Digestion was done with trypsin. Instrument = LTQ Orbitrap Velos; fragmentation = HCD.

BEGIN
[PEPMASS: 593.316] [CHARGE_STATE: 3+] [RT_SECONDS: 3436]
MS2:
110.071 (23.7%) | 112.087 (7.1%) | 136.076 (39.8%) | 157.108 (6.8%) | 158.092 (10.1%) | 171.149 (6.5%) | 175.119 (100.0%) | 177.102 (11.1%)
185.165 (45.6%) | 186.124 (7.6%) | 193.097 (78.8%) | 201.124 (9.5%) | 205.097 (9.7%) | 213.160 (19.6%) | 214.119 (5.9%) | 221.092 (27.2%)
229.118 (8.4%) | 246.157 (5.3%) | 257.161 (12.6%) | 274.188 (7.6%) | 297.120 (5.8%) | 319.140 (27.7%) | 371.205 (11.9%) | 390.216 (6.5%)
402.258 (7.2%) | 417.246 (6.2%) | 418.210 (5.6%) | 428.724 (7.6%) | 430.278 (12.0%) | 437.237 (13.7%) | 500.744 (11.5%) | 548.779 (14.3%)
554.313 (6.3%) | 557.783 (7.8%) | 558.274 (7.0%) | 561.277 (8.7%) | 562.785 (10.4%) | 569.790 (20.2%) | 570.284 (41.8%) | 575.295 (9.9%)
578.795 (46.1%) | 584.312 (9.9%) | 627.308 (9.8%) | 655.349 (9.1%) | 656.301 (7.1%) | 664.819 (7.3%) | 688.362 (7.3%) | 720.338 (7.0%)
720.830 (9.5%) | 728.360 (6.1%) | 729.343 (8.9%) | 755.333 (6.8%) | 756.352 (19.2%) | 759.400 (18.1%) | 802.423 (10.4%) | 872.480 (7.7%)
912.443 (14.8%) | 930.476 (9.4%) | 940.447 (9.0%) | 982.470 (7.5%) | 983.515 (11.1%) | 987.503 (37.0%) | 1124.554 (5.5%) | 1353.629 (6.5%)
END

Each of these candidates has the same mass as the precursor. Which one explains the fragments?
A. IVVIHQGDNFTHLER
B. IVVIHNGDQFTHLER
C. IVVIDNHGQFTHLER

Pick C, IVVIDNHGQFTHLER. Matches among the b and y ions: 7 for A, 8 for B and 10 for C.

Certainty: 99%
Fragment ions: 110.071 Imm-H, 112.087 Imm-R-NH3, 157.108 y1-H2O, 158.092 y1-NH3, 175.119 y1, 185.165 a2, 213.160 b2, 417.246 y3, 562.785 y9^2, 655.349 y5, 802.423 y6, 930.476 y7, 987.503 y8, 1124.554 y9, 1353.629 y11